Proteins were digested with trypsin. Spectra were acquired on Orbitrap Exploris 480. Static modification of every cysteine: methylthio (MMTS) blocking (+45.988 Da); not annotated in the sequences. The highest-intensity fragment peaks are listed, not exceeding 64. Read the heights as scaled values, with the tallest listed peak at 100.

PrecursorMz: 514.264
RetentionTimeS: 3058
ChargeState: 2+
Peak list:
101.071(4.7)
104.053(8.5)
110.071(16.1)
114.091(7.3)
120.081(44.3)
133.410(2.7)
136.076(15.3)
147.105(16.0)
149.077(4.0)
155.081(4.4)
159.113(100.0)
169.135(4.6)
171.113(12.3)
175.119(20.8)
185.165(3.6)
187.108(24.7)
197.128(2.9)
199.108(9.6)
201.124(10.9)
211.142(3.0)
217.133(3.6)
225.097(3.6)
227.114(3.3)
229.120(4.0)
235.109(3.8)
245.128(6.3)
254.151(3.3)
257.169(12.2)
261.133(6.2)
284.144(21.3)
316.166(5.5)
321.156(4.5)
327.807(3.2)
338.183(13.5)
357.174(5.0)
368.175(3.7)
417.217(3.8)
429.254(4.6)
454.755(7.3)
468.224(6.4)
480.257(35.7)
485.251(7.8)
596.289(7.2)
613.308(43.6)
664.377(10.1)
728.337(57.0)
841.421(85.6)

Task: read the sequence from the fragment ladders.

Neutral mass 1026.513 Da (precursor m/z 514.264, 2+).

The y series goes from the C-terminus, and its starting value is water plus a proton (19.018):
y1 175.119: +156.101 = R
y2 338.183: +163.064 = Y
y3 485.251: +147.068 = F
y4 613.308: +128.057 = Q
y5 728.337: +115.029 = D
y6 841.421: +113.084 = L/I
Subtracting the last y ion from MH+: 186.10 = possibly S + V

Sequence with mass gaps: {186.10}LDQFYR. I and L are not distinguished.

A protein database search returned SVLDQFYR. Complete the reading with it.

Gap 186.10 -> SV (186.100)
Its calculated mass is 1026.513 Da, and the precursor gives 1026.513.

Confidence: very high
Ion assignments: {"y1": 175.119, "y2": 338.183, "y3": 485.251, "y4": 613.308, "y5": 728.337, "y6": 841.421, "b2": 187.108, "y2-NH3": 321.156, "y3-NH3": 468.224, "y4-NH3": 596.289, "a2": 159.113, "internal LD-CO": 201.124, "internal LD": 229.120, "internal LDQ": 357.174, "immonium Q": 101.071, "immonium F": 120.081, "immonium Y": 136.076}